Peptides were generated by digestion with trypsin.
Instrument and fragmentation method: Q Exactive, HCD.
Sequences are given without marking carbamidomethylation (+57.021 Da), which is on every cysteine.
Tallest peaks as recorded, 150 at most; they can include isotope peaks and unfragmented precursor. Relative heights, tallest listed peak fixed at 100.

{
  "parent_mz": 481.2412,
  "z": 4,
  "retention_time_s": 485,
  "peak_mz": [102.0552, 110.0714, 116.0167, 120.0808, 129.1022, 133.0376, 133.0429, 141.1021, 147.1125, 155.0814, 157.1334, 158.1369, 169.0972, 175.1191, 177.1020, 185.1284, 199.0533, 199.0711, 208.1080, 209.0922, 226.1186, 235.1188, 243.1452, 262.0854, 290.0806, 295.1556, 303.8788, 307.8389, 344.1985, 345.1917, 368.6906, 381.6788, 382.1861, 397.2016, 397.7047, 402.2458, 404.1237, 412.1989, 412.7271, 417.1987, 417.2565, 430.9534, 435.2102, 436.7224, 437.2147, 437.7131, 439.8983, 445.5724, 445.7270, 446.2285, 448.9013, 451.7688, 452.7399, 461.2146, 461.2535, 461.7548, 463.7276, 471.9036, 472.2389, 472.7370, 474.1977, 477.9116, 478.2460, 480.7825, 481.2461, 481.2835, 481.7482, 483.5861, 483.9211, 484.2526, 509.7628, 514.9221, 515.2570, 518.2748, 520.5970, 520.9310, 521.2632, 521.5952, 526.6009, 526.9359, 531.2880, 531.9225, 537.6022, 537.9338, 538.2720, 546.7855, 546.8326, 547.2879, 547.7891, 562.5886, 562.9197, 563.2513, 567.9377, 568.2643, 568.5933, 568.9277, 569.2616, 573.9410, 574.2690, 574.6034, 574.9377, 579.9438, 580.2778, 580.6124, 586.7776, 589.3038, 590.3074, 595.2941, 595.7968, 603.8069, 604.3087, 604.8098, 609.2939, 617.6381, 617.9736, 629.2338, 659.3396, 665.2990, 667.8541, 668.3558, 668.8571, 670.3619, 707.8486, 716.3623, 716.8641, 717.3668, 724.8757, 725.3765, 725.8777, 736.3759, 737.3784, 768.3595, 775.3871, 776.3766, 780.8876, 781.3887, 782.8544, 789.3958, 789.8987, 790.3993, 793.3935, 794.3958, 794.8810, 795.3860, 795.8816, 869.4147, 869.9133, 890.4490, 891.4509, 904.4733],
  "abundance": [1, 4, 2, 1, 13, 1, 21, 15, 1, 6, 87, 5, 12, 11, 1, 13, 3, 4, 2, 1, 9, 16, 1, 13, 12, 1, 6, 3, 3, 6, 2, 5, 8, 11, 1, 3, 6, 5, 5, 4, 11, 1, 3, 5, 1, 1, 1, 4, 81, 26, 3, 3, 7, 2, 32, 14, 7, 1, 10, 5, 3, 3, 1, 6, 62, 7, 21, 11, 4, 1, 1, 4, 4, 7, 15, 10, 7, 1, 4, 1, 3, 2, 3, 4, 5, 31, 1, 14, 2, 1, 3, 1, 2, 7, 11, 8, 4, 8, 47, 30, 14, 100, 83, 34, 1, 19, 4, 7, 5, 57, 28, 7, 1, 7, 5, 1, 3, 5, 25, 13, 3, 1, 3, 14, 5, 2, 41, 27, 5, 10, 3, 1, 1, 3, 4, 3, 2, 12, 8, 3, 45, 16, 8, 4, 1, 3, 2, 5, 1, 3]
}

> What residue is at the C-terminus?
R, that is, arginine.

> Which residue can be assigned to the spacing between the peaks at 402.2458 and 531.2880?
With a residue mass of 129.0426, glutamate (E) matches the gap of 129.0422.

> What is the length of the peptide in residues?
Its length is 16 residues.

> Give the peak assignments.
175.12: y1 +R; 402.25: y3 +NL; 531.29: y4 +E; 344.20: y5++ +R; 412.73: y6++ +H; 461.25: y7++ +P; 307.84: y7+++; 518.27: y8++ +N; 546.79: y9++ +G; 603.81: y10++ +N; 667.85: y11++ +K; 445.57: y11+++; 724.88: y12++ +N; 483.59: y12+++; 789.40: y13++ +E; 526.60: y13+++; 869.41: y14++ +C; 579.94: y14+++; 435.21: y14++++; 617.64: y15+++ +I; 185.13: b2 +AI; 474.20: b4 +CE; 670.36: y5-NH3; 904.47: y7-NH3; 452.74: y7-NH3++; 509.76: y8-NH3++; 538.27: y9-NH3++; 595.29: y10-NH3++; 659.34: y11-NH3++; 716.36: y12-NH3++; 780.89: y13-NH3++; 157.13: a2; 235.12: int(PH); 243.15: int(NK); 262.09: int(CE-CO); 290.08: int(CE); 404.12: int(CEN); 102.06: E immonium; 110.07: H immonium; 133.04: C(cam) immonium; 158.14: a2 iso1; 461.75: y7++ iso1; 483.92: y12+++ iso1; 484.25: y12+++ iso2; 526.94: y13+++ iso1; 547.29: y9++ iso1; 547.79: y9++ iso2; 580.28: y14+++ iso1; 580.61: y14+++ iso2; 595.80: y10-NH3++ iso1; 604.31: y10++ iso1; 604.81: y10++ iso2; 617.97: y15+++ iso1; 668.36: y11++ iso1; 668.86: y11++ iso2; 716.86: y12-NH3++ iso1; 717.37: y12-NH3++ iso2; 725.38: y12++ iso1; 725.88: y12++ iso2; 781.39: y13-NH3++ iso1; 789.90: y13++ iso1; 790.40: y13++ iso2; 869.91: y14++ iso1

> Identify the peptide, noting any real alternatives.
1) AICENKNGNPHRENLR - almost certain